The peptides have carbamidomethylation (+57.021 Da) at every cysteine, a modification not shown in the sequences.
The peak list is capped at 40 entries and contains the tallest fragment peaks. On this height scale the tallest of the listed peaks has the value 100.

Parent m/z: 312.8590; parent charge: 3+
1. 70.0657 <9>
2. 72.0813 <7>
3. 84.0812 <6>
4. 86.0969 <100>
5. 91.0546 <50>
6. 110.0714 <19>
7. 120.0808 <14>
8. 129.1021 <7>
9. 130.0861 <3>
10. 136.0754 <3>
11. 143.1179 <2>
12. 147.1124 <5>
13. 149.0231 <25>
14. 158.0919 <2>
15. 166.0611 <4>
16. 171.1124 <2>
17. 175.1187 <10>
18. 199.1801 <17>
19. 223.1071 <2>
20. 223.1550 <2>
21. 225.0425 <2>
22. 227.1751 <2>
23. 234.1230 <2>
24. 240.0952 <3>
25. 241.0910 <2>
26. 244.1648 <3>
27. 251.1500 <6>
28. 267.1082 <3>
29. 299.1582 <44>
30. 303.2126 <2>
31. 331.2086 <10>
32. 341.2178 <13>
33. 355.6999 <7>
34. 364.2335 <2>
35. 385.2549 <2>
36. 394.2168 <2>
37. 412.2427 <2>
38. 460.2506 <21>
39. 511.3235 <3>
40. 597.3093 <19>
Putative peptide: LLIHEGVR (firm)
Elemental formula: C42H73N13O11; Precursor mass error: -0.1 ppm; Share of listed intensity explained: 62%; Bonds covered: 6 of 7; From protein: Phospholysine phosphohistidine inorganic pyrophosphate phosphatase (Lhpp, Q9D7I5); Protein positions: 100-107; Specificity: one end was not made by the enzyme; Order taken from the database: G6-V7
Peak labels: 72.0813 V immonium | 86.0969 L/I immonium | 110.0714 H immonium | 158.0919 y1-NH3 | 175.1187 y1 | 199.1801 a2 | 223.1550 internal IH-CO | 227.1751 b2 | 251.1500 internal IH | 267.1082 internal HE | 299.1582 y5 2+ | 331.2086 y3 | 355.6999 y6 2+ | 364.2335 internal LIH | 412.2427 y7 2+ | 460.2506 y4 | 597.3093 y5

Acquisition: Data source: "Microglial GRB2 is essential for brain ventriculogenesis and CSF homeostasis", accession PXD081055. The sample under study is from Mus musculus. Whole brain lysed in RIPA, reduced, alkylated, chloroform/methanol precipitated, LysC/trypsin digested, C18 desalted; nanoLC (nanoACQUITY C18, 180 min gradient) on Q Exactive Plus, data-dependent top-20 HCD, label-free quantification. Experimental condition: material: whole brain; genotype: wild type (Grb2 fl/fl control). Digestion was done with trypsin. Which instrument and fragmentation? Q Exactive Plus and HCD.